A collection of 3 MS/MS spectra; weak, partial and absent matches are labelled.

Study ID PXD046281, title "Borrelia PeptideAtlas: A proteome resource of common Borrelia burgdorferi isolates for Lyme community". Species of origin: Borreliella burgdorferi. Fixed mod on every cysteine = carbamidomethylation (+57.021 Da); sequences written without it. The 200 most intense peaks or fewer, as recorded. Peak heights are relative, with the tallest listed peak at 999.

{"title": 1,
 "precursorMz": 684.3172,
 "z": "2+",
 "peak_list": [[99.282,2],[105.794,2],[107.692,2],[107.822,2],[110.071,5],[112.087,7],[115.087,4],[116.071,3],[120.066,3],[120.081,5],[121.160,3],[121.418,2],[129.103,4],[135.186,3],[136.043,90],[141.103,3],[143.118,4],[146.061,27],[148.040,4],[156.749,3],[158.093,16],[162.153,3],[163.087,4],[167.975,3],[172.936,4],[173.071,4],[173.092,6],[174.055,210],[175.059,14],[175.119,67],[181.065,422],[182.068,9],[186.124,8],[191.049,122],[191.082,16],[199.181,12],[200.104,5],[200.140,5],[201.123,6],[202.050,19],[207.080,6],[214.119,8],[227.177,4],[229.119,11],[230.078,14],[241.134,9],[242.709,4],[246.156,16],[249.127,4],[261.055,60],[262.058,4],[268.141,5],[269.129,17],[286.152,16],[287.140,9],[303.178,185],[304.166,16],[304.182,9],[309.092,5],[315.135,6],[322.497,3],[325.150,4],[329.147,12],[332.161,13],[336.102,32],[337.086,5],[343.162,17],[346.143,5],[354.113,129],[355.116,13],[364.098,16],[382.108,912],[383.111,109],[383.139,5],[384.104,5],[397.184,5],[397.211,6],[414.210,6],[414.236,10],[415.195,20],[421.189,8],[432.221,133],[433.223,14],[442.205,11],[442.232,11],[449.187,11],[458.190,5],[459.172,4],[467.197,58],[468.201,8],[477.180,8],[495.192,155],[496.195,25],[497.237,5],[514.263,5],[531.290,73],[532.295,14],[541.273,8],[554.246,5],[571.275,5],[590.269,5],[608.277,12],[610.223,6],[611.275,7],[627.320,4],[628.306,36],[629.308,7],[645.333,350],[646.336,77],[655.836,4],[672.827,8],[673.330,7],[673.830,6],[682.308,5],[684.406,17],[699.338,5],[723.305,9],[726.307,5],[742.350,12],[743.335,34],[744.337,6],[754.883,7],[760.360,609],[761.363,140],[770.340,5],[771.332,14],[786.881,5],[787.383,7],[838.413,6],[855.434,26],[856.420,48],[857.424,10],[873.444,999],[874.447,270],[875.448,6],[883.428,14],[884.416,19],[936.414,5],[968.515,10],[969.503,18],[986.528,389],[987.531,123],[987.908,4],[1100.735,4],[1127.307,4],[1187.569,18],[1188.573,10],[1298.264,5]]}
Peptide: no confident match

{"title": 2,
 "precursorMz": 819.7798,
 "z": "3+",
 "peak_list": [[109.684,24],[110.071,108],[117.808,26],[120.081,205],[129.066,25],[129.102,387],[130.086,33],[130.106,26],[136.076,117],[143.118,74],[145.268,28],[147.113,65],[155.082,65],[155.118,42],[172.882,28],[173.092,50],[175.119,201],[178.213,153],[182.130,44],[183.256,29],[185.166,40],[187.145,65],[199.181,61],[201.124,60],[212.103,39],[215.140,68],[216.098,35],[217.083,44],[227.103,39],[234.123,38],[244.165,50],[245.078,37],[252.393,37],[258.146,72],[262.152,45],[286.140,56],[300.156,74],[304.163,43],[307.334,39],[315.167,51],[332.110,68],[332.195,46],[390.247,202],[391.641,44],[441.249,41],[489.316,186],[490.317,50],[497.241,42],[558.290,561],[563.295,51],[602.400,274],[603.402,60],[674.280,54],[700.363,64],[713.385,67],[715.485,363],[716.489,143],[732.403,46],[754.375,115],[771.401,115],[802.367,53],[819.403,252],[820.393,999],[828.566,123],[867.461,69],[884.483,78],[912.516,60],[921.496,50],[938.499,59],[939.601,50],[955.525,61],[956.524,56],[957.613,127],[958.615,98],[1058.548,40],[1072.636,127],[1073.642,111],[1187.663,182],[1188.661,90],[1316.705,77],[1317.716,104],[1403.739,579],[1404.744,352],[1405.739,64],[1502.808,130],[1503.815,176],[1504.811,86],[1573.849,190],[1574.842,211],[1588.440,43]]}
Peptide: unknown

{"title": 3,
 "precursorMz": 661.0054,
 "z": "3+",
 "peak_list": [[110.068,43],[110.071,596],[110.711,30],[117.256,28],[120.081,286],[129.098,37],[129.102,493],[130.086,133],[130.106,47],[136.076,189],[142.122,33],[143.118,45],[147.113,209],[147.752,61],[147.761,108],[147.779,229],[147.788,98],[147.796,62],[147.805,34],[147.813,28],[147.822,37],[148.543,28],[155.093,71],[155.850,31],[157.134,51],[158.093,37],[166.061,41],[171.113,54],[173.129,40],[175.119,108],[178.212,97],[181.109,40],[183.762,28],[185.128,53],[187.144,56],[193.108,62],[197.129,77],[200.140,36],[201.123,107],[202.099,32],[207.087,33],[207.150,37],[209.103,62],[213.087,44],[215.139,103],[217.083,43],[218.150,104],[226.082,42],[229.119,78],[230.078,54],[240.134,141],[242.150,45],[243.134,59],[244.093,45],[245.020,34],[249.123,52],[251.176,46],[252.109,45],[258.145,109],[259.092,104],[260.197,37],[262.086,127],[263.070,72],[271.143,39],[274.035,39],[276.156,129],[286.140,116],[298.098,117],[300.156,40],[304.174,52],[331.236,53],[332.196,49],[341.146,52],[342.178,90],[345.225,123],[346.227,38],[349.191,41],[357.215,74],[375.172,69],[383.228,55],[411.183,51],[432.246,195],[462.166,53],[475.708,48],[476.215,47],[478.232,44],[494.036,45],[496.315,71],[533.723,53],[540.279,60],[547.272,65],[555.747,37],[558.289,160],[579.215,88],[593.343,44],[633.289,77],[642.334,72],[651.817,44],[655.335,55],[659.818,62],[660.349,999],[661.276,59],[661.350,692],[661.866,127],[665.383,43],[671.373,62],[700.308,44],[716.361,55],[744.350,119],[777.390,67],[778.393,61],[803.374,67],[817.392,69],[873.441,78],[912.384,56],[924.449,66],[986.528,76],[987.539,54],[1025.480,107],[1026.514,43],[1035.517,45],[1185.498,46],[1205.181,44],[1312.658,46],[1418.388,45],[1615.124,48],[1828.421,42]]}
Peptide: unknown